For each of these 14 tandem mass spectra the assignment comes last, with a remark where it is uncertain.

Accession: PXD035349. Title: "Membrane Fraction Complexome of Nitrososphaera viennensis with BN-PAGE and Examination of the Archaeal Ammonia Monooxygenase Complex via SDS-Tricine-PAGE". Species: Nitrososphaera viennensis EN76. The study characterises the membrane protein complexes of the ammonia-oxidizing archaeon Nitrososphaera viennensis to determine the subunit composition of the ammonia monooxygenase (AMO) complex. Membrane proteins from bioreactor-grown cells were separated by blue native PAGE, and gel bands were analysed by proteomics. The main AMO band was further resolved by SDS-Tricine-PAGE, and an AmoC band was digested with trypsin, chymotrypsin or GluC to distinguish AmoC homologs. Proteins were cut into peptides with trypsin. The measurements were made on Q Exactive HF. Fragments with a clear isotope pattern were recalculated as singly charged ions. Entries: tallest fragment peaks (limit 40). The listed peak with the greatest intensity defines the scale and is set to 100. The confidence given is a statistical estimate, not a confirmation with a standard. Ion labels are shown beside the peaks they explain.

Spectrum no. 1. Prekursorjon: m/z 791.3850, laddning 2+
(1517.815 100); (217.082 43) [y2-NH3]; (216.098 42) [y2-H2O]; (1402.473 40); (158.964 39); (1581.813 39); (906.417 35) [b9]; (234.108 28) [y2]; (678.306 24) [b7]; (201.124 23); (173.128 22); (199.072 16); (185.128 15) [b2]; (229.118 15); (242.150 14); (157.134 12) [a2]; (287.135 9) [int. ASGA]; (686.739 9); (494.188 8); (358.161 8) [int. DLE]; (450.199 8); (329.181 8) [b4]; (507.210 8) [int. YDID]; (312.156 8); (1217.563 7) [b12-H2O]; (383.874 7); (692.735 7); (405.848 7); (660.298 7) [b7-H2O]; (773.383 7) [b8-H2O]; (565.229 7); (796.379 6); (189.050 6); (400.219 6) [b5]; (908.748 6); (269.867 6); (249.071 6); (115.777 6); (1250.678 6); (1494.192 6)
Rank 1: IASGAYDIDLESLQS, probability 90%

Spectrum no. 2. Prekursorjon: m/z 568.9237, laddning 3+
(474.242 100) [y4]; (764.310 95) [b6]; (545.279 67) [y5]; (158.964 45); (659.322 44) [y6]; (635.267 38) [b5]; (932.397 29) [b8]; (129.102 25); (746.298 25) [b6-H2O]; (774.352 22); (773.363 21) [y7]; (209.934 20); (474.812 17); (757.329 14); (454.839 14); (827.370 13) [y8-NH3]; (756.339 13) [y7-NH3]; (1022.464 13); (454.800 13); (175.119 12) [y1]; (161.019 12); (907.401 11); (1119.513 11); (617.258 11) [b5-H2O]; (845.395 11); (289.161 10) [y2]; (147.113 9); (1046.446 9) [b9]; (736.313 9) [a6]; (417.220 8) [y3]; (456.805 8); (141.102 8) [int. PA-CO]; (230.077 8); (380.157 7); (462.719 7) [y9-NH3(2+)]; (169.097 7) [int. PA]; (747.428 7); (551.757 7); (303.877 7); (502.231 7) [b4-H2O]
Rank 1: KFDEDEPANNAGQNR, probability 99%

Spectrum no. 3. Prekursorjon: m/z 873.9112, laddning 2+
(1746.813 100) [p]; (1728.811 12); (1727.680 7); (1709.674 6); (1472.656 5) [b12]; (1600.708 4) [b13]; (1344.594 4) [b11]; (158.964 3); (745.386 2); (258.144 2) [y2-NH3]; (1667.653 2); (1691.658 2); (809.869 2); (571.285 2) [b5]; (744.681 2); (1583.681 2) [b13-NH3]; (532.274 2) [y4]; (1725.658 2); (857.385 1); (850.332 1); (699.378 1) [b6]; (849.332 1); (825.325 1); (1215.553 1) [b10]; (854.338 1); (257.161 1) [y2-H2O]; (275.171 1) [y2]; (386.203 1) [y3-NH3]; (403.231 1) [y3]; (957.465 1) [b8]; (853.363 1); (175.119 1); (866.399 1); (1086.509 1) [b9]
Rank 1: REGVEKEEEEEQQK, probability 99%

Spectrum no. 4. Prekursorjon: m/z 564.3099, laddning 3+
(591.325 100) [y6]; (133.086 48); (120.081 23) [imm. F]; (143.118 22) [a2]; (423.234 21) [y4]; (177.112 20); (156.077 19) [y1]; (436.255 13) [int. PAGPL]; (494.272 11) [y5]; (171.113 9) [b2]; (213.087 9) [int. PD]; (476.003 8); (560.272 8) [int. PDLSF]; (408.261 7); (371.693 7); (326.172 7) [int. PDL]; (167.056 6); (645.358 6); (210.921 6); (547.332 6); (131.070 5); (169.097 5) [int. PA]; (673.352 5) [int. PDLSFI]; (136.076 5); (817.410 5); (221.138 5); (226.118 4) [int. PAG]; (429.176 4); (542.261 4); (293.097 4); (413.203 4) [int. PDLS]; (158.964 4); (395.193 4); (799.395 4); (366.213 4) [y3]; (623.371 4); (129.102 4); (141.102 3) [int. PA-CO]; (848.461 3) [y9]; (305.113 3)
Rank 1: AVPDLSFISGIPAGPLH, probability 90%

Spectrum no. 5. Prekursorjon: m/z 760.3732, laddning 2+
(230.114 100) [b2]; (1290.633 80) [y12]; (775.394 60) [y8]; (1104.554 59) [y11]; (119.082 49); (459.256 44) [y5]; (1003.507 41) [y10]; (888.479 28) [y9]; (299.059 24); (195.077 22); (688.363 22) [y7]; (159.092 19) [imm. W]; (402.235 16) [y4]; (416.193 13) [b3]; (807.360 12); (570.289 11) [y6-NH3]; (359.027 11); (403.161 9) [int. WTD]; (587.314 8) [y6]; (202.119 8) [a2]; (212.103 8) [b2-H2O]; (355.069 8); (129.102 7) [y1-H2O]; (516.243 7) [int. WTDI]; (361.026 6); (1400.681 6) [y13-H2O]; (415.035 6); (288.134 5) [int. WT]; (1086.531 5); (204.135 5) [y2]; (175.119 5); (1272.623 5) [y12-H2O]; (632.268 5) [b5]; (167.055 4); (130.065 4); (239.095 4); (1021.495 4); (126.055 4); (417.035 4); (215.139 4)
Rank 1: TQWTDISTQGPTGK, probability 99%

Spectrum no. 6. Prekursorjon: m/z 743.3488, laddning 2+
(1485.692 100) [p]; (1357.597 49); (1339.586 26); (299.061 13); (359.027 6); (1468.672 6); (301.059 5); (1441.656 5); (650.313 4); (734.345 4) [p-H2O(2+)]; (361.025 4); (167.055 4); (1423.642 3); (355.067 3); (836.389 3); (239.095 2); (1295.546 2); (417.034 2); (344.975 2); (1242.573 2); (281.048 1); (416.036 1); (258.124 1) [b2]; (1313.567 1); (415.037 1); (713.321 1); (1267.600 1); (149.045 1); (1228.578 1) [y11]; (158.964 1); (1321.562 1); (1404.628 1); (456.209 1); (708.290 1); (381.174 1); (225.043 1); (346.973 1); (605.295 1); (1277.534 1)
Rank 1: AWLASSSKDDSYR, probability 60%

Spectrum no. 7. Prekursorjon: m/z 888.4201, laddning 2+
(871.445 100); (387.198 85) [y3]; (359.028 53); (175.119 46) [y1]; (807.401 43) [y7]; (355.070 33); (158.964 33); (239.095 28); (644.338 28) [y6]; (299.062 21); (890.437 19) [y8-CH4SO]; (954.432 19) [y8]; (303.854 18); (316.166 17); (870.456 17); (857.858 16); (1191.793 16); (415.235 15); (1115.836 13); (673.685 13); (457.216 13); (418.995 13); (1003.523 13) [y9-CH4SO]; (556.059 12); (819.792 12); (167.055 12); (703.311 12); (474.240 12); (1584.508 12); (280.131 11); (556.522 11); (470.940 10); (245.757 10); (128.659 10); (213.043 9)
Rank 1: ALTEM[Oxidation]FLM[Oxidation]YGTVPDR, probability 90%

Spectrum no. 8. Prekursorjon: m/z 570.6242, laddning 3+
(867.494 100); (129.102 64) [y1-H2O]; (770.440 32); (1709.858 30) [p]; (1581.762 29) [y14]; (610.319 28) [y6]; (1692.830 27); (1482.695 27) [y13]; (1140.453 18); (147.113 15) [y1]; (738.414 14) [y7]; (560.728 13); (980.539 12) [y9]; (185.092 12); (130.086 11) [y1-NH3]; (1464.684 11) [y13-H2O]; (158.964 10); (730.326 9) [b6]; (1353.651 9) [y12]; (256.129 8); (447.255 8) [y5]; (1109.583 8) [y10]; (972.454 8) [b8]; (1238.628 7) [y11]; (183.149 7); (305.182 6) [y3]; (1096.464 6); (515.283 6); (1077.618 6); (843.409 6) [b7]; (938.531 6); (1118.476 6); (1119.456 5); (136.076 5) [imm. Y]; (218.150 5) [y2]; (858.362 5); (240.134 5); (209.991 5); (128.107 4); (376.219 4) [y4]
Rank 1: KVEDEELEKYAASAK, probability 99%

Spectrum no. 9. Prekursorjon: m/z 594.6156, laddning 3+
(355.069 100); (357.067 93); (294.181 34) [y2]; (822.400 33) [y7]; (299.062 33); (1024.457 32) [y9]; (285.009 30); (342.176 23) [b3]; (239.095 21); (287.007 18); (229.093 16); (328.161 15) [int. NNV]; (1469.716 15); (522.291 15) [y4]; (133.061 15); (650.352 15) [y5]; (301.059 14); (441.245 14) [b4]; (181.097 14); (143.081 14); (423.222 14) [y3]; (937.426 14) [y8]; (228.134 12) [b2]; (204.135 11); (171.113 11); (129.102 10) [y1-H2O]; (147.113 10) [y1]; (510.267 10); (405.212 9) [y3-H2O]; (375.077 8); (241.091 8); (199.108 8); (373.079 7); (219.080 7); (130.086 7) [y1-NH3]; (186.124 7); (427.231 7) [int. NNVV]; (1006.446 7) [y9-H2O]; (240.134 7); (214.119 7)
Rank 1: INNVVSMSDGDQVEFK, probability 99%

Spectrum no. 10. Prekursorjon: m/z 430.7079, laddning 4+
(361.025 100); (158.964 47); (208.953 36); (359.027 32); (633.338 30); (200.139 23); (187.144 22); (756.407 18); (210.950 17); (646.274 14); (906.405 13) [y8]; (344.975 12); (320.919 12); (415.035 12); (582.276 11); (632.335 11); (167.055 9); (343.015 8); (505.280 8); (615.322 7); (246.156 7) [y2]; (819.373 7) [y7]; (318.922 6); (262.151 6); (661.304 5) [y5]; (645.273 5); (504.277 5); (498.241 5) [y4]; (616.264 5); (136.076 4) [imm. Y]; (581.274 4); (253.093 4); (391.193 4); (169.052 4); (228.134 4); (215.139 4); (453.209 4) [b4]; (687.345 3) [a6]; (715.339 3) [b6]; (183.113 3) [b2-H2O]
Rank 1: TVHDYVVSGTYHDAR, probability 90%

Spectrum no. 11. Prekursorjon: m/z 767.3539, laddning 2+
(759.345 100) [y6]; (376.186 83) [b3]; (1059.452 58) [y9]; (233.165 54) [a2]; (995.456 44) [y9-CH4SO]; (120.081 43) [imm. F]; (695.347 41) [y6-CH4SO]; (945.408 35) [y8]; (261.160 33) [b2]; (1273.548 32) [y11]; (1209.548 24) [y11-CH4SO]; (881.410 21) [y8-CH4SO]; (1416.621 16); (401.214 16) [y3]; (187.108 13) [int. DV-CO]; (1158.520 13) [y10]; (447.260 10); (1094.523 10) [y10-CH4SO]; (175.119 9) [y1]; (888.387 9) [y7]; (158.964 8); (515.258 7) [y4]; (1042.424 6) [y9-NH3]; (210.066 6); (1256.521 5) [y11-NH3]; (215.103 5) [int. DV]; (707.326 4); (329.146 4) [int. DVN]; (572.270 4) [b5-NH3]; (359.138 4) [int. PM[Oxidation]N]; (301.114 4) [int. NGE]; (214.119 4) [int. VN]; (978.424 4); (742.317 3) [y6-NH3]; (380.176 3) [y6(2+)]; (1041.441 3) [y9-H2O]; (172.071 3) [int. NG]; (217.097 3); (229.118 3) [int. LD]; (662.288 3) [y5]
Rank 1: FLDVNGEPM[Oxidation]NPER, probability 99%

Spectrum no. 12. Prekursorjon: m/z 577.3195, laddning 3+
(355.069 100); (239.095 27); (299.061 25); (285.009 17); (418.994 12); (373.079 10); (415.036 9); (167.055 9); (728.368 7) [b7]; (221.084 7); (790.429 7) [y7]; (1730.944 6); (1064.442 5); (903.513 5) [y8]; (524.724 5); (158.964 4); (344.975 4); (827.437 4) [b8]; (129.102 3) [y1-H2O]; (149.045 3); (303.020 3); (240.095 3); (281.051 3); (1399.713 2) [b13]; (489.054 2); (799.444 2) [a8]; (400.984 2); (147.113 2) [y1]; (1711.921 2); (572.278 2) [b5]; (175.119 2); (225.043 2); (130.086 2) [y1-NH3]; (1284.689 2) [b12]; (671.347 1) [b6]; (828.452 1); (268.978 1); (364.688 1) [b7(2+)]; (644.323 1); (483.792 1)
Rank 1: QRTEGVGVLSKEDAIK, probability 90%

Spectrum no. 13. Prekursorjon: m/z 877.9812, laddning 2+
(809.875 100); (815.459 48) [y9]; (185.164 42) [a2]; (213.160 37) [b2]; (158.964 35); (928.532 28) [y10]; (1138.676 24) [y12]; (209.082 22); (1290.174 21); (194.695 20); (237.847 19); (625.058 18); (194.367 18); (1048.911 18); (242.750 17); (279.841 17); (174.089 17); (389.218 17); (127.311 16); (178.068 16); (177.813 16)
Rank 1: LVSDDSPLLGAIVADAAK, probability 60%

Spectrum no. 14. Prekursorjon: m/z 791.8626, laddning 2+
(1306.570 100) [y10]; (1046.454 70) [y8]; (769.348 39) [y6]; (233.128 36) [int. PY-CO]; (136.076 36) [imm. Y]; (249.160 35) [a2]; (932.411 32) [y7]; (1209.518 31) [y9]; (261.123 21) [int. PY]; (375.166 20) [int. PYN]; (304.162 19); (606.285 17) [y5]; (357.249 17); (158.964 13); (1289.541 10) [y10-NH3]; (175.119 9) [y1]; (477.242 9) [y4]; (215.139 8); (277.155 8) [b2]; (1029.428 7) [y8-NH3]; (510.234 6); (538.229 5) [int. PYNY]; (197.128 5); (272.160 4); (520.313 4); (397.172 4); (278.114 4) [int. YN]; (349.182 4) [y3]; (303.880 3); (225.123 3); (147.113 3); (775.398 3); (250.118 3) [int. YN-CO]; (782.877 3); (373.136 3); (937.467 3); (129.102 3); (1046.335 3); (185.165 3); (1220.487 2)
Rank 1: YLPYNYYEQSSR, probability 99%